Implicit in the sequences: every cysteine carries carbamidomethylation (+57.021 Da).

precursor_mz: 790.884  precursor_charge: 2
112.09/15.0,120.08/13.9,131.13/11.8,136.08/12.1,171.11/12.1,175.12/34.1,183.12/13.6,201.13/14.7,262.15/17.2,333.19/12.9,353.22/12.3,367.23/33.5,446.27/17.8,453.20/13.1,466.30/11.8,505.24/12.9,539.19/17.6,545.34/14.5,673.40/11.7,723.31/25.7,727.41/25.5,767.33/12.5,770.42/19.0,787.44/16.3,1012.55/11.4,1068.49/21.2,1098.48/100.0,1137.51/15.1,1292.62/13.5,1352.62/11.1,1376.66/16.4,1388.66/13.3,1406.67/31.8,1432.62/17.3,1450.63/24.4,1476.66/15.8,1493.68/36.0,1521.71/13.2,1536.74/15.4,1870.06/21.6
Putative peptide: LAAVDATVNQVLASR with an iron(III) ion in place of three protons (+52.911 Da); the site is not settled 0.90
From protein: Protein disulfide-isomerase A6 (PDIA6, Q15084) | Location: 217-231 | Protein's organism: Homo sapiens | Neutral mass: 1579.753 Da
Peak assignments:
112.09/15.0 <imm R-NH3>,120.08/13.9 <n/a>,131.13/11.8 <n/a>,136.08/12.1 <n/a>,171.11/12.1 <n/a>,175.12/34.1 <y1>,183.12/13.6 <n/a>,201.13/14.7 <n/a>,262.15/17.2 <y2>,333.19/12.9 <y3>,353.22/12.3 <n/a>,367.23/33.5 <n/a>,446.27/17.8 <y4>,453.20/13.1 <n/a>,466.30/11.8 <n/a>,505.24/12.9 <n/a>,539.19/17.6 <n/a>,545.34/14.5 <y5>,673.40/11.7 <y6>,723.31/25.7 <n/a>,727.41/25.5 <n/a>,767.33/12.5 <n/a>,770.42/19.0 <y7-NH3>,787.44/16.3 <y7>,1012.55/11.4 <n/a>,1068.49/21.2 <n/a>,1098.48/100.0 <n/a>,1137.51/15.1 <n/a>,1292.62/13.5 <n/a>,1352.62/11.1 <n/a>,1376.66/16.4 <n/a>,1388.66/13.3 <n/a>,1406.67/31.8 <n/a>,1432.62/17.3 <n/a>,1450.63/24.4 <n/a>,1476.66/15.8 <n/a>,1493.68/36.0 <n/a>,1521.71/13.2 <n/a>,1536.74/15.4 <n/a>,1870.06/21.6 <n/a>

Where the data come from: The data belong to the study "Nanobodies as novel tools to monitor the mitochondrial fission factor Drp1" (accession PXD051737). The analysed material came from Homo sapiens. Sample details: strain: HEK293; material: cell lysate pull-down (bound fraction); extract: nanotrap immunoprecipitation. Proteins were digested with trypsin. Mass spectrometer used: Q Exactive HF. Fragments with a clear isotope pattern were recalculated as singly charged ions.